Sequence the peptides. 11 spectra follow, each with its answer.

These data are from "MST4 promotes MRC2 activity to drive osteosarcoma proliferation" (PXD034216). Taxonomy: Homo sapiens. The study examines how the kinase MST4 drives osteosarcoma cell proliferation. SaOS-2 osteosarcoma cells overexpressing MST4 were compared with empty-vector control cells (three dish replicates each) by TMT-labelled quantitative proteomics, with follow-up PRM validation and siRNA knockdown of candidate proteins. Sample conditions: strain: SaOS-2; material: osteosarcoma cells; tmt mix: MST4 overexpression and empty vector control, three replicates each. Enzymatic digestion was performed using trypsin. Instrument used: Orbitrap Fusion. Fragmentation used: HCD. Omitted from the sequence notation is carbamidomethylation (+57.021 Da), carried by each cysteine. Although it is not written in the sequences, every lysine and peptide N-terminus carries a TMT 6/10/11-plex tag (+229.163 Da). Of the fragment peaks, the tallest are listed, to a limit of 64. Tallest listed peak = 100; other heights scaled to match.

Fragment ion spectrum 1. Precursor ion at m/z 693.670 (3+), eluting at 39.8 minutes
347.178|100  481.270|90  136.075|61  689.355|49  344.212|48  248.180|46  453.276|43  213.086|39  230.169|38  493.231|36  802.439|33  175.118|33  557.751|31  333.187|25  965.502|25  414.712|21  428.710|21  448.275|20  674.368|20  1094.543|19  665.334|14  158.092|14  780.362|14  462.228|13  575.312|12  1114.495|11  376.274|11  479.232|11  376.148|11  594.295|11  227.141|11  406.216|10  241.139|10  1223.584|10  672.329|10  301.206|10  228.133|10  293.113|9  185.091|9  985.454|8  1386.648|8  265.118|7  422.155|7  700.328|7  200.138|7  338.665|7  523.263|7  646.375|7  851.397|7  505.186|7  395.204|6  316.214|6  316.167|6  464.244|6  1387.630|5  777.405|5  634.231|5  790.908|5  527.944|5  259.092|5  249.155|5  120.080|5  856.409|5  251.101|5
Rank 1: NHPDYEEYINLEGTR, 99%
PTMs: only the fixed ones | Intensity explained: 76% | Bond coverage: 12 of 14 | Source protein: Rho GTPase-activating protein 5 (ARHGAP5, Q13017)
Interpreted peaks: {"136.075": "Imm-Y", "158.092": "y(1)-NH3", "175.118": "y(1)", "185.091": "PD-CO internal", "200.138": "IN-CO internal", "213.086": "PD internal", "228.133": "IN internal", "230.169": "tag ion", "241.139": "b(2)^2", "259.092": "EE internal", "265.118": "YE-CO internal", "293.113": "YE internal", "316.214": "a(1)", "333.187": "y(3)", "338.665": "b(4)-NH3^2", "344.212": "b(1)", "347.178": "b(4)^2", "376.148": "PDY internal", "422.155": "YEE internal", "428.710": "b(5)^2", "453.276": "a(2)", "462.228": "y(4)", "464.244": "b(2)-NH3", "481.270": "b(2)", "493.231": "b(6)^2", "557.751": "b(7)^2", "575.312": "y(5)", "634.231": "PDYEE internal", "672.329": "y(6)-NH3", "689.355": "y(6)", "802.439": "y(7)", "856.409": "b(5)", "965.502": "y(8)", "985.454": "b(6)", "1094.543": "y(9)", "1114.495": "b(7)", "1223.584": "y(10)", "1386.648": "y(11)"}

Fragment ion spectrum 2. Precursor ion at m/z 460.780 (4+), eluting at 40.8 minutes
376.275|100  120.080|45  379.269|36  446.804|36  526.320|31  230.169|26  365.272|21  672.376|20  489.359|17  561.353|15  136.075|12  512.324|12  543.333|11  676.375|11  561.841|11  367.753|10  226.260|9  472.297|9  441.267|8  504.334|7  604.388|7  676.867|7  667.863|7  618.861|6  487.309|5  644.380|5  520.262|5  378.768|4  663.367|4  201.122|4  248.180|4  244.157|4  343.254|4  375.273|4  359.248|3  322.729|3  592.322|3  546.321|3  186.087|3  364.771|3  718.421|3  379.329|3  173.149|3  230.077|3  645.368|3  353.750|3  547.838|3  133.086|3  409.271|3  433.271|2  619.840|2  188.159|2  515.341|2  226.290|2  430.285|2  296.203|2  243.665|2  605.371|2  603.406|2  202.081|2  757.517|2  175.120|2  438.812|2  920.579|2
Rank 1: KGLYMANDLK, 99%
PTMs: only the fixed ones | Intensity explained: 48% | Bond coverage: 7 of 9 | Source protein: Glutathione S-transferase kappa 1 (GSTK1, Q9Y2Q3)
Interpreted peaks: {"136.075": "Imm-Y", "186.087": "AN internal", "202.081": "ND-CO internal", "230.077": "ND internal", "230.169": "tag ion", "322.729": "b(2)^2", "359.248": "y(1)-NH3", "376.275": "y(1)", "379.269": "b(3)^2", "489.359": "y(2)", "526.320": "b(5)^2", "561.841": "b(6)^2", "604.388": "y(3)", "618.861": "b(7)^2", "667.863": "b(8)-NH3^2", "676.375": "b(8)^2", "718.421": "y(4)"}

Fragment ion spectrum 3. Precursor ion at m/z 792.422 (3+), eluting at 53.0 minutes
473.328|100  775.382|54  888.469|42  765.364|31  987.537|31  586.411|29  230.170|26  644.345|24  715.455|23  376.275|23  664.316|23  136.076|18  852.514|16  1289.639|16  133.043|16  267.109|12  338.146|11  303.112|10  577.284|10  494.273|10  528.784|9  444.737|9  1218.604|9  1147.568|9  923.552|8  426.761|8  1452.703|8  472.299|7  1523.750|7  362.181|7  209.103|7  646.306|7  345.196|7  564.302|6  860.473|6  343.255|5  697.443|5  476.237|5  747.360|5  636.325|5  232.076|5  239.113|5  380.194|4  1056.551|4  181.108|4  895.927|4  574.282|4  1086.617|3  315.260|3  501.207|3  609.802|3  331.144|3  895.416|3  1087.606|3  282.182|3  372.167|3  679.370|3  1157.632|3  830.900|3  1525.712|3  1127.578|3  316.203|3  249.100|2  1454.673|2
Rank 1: IEGDMIVCAAYAHELPK, 99%
PTMs: only the fixed ones | Intensity explained: 78% | Bond coverage: 15 of 16 | Source protein: Large ribosomal subunit protein uL18 (RPL5, P46777)
Interpreted peaks: {"133.043": "Imm-C(cam)", "136.076": "Imm-Y", "181.108": "AH-CO internal", "209.103": "AH internal", "230.170": "tag ion", "232.076": "CA internal", "239.113": "HE-CO internal", "249.100": "HE-H2O internal", "267.109": "HE internal", "303.112": "CAA internal", "315.260": "a(1)", "331.144": "VCA internal", "338.146": "AHE internal", "343.255": "b(1)", "362.181": "HEL-H2O internal", "372.167": "YAH internal", "376.275": "y(1)", "380.194": "HEL internal", "426.761": "y(5)^2", "472.299": "b(2)", "473.328": "y(2)", "501.207": "YAHE internal", "586.411": "y(3)", "644.345": "b(4)", "697.443": "y(4)-H2O", "715.455": "y(4)", "775.382": "b(5)", "830.900": "b(13)^2", "852.514": "y(5)", "860.473": "a(6)", "888.469": "b(6)", "895.416": "b(14)^2", "923.552": "y(6)", "987.537": "b(7)", "1086.617": "y(7)", "1147.568": "b(8)", "1218.604": "b(9)", "1289.639": "b(10)", "1452.703": "b(11)", "1523.750": "b(12)"}

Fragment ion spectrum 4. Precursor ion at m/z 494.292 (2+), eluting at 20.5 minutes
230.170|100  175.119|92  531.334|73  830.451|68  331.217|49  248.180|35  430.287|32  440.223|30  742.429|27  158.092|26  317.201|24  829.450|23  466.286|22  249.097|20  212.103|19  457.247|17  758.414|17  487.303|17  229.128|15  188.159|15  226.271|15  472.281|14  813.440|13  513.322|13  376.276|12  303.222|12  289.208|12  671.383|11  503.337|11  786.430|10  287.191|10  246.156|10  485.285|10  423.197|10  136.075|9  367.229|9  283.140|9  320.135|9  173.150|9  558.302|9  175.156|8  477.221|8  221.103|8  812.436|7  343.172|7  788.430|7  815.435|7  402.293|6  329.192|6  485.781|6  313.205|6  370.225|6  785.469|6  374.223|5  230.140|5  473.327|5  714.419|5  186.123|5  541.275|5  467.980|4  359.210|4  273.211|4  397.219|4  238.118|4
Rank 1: SLTPNAR, 90%
PTMs: only the fixed ones | Intensity explained: 52% | Bond coverage: 5 of 6 | Source protein: Origin recognition complex subunit 2 (ORC2, Q13416)
Interpreted peaks: {"158.092": "y(1)-NH3", "175.119": "y(1)", "212.103": "PN internal", "229.128": "y(4)^2", "230.170": "tag ion", "246.156": "y(2)", "283.140": "PNA internal", "289.208": "a(1)", "317.201": "b(1)", "343.172": "y(3)-NH3", "402.293": "a(2)", "430.287": "b(2)", "440.223": "y(4)-NH3", "457.247": "y(4)", "485.285": "precursor-H2O^2", "485.781": "precursor-NH3^2", "503.337": "a(3)", "513.322": "b(3)-H2O", "531.334": "b(3)", "541.275": "y(5)-NH3", "558.302": "y(5)", "671.383": "y(6)", "742.429": "b(5)"}

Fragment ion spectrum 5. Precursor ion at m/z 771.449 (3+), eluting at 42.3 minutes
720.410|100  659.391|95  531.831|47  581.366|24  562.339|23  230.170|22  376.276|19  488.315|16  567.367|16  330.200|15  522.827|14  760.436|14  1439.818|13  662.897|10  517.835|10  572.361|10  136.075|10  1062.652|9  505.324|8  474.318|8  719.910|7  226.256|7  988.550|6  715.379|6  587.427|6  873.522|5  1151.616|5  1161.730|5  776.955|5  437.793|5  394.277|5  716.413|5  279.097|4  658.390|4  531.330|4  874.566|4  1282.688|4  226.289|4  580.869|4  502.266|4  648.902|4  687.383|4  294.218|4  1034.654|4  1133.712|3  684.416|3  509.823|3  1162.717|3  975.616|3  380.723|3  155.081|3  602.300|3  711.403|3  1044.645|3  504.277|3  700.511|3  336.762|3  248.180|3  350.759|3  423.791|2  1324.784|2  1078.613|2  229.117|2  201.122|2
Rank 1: KLSSTSVYDLTPGEK, 99%
PTMs: only the fixed ones | Intensity explained: 82% | Bond coverage: 14 of 14 | Source protein: Bromodomain adjacent to zinc finger domain protein 1A (BAZ1A, Q9NRL2)
Interpreted peaks: {"136.075": "Imm-Y", "155.081": "PG internal", "201.122": "LS internal", "229.117": "DL internal", "230.170": "tag ion", "279.097": "YD internal", "294.218": "b(1)^2", "330.200": "y(4)^2", "350.759": "b(2)^2", "376.276": "y(1)", "380.723": "y(5)^2", "394.277": "b(3)^2", "437.793": "b(4)^2", "488.315": "b(5)^2", "505.324": "y(2)", "522.827": "b(6)-H2O^2", "531.831": "b(6)^2", "562.339": "y(3)", "572.361": "b(7)-H2O^2", "581.366": "b(7)^2", "587.427": "b(1)", "659.391": "y(4)", "662.897": "b(8)^2", "700.511": "b(2)", "711.403": "b(9)-H2O^2", "720.410": "b(9)^2", "760.436": "y(5)", "776.955": "b(10)^2", "873.522": "y(6)", "874.566": "b(4)", "975.616": "b(5)", "988.550": "y(7)", "1034.654": "a(6)", "1044.645": "b(6)-H2O", "1062.652": "b(6)", "1151.616": "y(8)", "1161.730": "b(7)", "1324.784": "b(8)", "1439.818": "b(9)"}

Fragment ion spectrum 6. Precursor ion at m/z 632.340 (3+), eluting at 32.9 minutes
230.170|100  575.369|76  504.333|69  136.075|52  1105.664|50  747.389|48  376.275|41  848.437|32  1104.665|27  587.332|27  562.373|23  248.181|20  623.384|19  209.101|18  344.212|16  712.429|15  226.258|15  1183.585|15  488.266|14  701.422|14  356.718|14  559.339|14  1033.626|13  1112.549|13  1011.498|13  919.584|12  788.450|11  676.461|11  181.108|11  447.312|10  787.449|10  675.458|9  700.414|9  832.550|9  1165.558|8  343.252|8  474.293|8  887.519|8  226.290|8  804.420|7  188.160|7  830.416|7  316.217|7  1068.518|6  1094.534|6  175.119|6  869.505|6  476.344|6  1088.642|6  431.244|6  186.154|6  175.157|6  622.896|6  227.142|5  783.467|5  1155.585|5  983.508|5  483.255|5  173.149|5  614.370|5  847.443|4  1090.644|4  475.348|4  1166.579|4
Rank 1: LMTGDTYTAHAGAK, 99%
PTMs: only the fixed ones | Intensity explained: 55% | Bond coverage: 11 of 13
Interpreted peaks: {"136.075": "Imm-Y", "181.108": "AH-CO internal", "209.101": "AH internal", "230.170": "tag ion", "343.252": "b(1)", "356.718": "y(5)^2", "376.275": "y(1)", "447.312": "y(2)", "474.293": "b(2)", "504.333": "y(3)", "575.369": "y(4)", "712.429": "y(5)", "747.389": "b(5)", "783.467": "y(6)", "848.437": "b(6)", "983.508": "a(7)", "1011.498": "b(7)", "1094.534": "b(8)-H2O", "1112.549": "b(8)", "1155.585": "a(9)", "1183.585": "b(9)"}

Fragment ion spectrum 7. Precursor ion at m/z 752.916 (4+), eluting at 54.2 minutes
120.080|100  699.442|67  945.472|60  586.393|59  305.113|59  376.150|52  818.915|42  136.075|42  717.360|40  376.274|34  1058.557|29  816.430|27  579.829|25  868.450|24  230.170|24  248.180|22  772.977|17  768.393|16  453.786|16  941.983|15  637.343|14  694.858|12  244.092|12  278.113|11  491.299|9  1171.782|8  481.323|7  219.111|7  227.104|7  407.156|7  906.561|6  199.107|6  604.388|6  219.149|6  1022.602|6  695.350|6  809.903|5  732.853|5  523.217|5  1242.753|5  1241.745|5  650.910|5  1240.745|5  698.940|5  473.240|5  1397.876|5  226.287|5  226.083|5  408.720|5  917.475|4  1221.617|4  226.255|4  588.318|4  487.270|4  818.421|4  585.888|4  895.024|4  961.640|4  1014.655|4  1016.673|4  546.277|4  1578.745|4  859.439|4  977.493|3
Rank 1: QETEVELYNEFPEPIKLDK, 99%
PTMs: only the fixed ones | Intensity explained: 59% | Bond coverage: 15 of 18 | Source protein: Ras-related protein Rab-7a (RAB7A, P51149)
Interpreted peaks: {"120.080": "Imm-F", "136.075": "Imm-Y", "199.107": "PE-CO internal", "226.083": "NE-H2O internal", "227.104": "PE internal", "230.170": "tag ion", "244.092": "NE internal", "278.113": "YN internal", "376.274": "y(1)", "407.156": "YNE internal", "481.323": "y(4)^2", "487.270": "b(2)", "491.299": "y(2)", "586.393": "y(6)^2", "588.318": "b(3)", "604.388": "y(3)", "650.910": "y(7)^2", "699.442": "y(8)^2", "717.360": "b(4)", "772.977": "y(9)^2", "816.430": "b(5)", "917.475": "a(6)", "945.472": "b(6)", "961.640": "y(4)", "1058.557": "b(7)", "1171.782": "y(6)", "1221.617": "b(8)", "1397.876": "y(8)"}

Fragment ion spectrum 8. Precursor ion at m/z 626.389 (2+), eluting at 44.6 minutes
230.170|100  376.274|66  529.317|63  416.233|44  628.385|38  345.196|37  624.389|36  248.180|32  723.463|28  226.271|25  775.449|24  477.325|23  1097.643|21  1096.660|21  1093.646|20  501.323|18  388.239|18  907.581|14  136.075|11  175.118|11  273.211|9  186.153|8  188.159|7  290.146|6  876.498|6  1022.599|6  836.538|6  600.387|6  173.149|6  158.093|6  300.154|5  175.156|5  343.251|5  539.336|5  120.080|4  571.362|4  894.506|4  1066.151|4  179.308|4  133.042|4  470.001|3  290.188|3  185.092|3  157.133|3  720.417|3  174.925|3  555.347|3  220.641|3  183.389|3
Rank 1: DAIVFTK, 90%; or DALVFTK, 5%
I/L variants: identical fragment masses.
PTMs: only the fixed ones | Intensity explained: 67% | Bond coverage: 6 of 6
Interpreted peaks (top candidate): {"120.080": "Imm-F", "230.170": "tag ion", "345.196": "b(1)", "376.274": "y(1)", "388.239": "a(2)", "416.233": "b(2)", "477.325": "y(2)", "501.323": "a(3)", "529.317": "b(3)", "600.387": "a(4)", "624.389": "y(3)", "628.385": "b(4)", "723.463": "y(4)", "775.449": "b(5)", "836.538": "y(5)", "876.498": "b(6)", "907.581": "y(6)"}

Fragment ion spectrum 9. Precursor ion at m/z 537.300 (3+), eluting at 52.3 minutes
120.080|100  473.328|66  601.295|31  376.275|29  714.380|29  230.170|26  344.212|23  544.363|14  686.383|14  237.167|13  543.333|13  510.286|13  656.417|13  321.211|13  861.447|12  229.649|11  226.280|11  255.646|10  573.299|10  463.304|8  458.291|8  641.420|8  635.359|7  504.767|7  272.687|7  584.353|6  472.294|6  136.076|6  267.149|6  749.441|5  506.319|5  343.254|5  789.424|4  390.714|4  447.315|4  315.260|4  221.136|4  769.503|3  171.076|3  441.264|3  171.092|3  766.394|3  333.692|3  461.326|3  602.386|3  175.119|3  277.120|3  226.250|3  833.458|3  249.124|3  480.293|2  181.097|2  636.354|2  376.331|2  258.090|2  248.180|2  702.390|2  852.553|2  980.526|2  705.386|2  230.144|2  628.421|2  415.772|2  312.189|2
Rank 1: NPCIFFEPK, 99%
PTMs: only the fixed ones | Intensity explained: 60% | Bond coverage: 7 of 8 | Source protein: 2-oxoisovalerate dehydrogenase subunit beta, mitochondrial (BCKDHB, P21953)
Interpreted peaks: {"120.080": "Imm-F", "230.170": "tag ion", "237.167": "y(2)^2", "258.090": "PC internal", "344.212": "b(1)", "376.275": "y(1)", "441.264": "b(2)", "473.328": "y(2)", "573.299": "a(3)", "584.353": "y(3)-H2O", "601.295": "b(3)", "686.383": "a(4)", "714.380": "b(4)", "749.441": "y(4)", "861.447": "b(5)"}

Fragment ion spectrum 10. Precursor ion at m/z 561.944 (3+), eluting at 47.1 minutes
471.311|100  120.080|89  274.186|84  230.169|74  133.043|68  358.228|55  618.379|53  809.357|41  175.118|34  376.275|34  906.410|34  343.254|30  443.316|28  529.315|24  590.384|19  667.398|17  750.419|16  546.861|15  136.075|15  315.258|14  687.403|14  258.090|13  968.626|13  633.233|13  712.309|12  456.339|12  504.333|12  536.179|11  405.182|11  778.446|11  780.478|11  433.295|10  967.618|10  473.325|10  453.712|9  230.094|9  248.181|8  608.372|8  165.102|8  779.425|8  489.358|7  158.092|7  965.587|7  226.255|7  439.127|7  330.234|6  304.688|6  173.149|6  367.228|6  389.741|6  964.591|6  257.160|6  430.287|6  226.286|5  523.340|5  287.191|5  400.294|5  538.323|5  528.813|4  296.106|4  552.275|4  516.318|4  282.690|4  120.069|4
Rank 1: GAIFCPPCYDVR, 99%
PTMs: only the fixed ones | Intensity explained: 68% | Bond coverage: 10 of 11 | Source protein: PDZ and LIM domain protein 7 (PDLIM7, Q9NR12)
Interpreted peaks: {"120.080": "Imm-F", "133.043": "Imm-C(cam)", "136.075": "Imm-Y", "158.092": "y(1)-NH3", "175.118": "y(1)", "230.094": "CP-CO internal", "230.169": "tag ion", "257.160": "y(2)-NH3", "258.090": "CP internal", "274.186": "y(2)", "287.191": "b(1)", "330.234": "a(2)", "358.228": "b(2)", "405.182": "y(6)^2", "439.127": "CYD internal", "443.316": "a(3)", "453.712": "y(7)^2", "471.311": "b(3)", "536.179": "PCYD internal", "552.275": "y(4)", "590.384": "a(4)", "618.379": "b(4)", "633.233": "PPCYD internal", "712.309": "y(5)", "809.357": "y(6)", "906.410": "y(7)"}

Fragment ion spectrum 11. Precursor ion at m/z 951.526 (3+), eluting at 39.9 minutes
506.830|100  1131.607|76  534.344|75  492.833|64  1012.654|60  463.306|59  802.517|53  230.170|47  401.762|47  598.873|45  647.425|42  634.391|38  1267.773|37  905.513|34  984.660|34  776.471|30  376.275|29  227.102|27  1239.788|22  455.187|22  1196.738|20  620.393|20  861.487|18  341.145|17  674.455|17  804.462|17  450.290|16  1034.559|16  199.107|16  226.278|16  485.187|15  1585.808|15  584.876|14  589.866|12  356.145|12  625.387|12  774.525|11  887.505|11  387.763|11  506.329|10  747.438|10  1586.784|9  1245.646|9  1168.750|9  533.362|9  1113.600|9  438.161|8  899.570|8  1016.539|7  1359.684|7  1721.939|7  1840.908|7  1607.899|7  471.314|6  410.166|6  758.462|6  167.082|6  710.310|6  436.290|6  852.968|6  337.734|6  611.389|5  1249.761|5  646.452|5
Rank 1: SKQPLPSAPENNPEEELASK, 99%
PTMs: only the fixed ones | Intensity explained: 84% | Bond coverage: 16 of 19 | Source protein: Aurora kinase A (AURKA, O14965)
Interpreted peaks: {"199.107": "PE-CO internal", "227.102": "PE internal", "230.170": "tag ion", "337.734": "b(2)^2", "341.145": "PEN internal", "356.145": "PEE internal", "376.275": "y(1)", "401.762": "b(3)^2", "450.290": "b(4)^2", "455.187": "PENN internal", "463.306": "y(2)", "485.187": "PEEE internal", "506.830": "b(5)^2", "534.344": "y(3)", "589.866": "b(7)-H2O^2", "598.873": "b(7)^2", "625.387": "b(8)-H2O^2", "634.391": "b(8)^2", "647.425": "y(4)", "674.455": "b(2)", "747.438": "b(10)^2", "758.462": "y(5)-H2O", "774.525": "a(3)", "776.471": "y(5)", "802.517": "b(3)", "804.462": "b(11)^2", "852.968": "b(12)-NH3^2", "861.487": "b(12)^2", "887.505": "y(6)-H2O", "899.570": "b(4)", "905.513": "y(6)", "984.660": "a(5)", "1012.654": "b(5)", "1016.539": "y(7)-H2O", "1034.559": "y(7)", "1113.600": "y(8)-H2O", "1131.607": "y(8)", "1168.750": "a(7)", "1196.738": "b(7)", "1239.788": "a(8)", "1245.646": "y(9)", "1249.761": "b(8)-H2O", "1267.773": "b(8)", "1359.684": "y(10)", "1607.899": "b(11)", "1840.908": "y(15)"}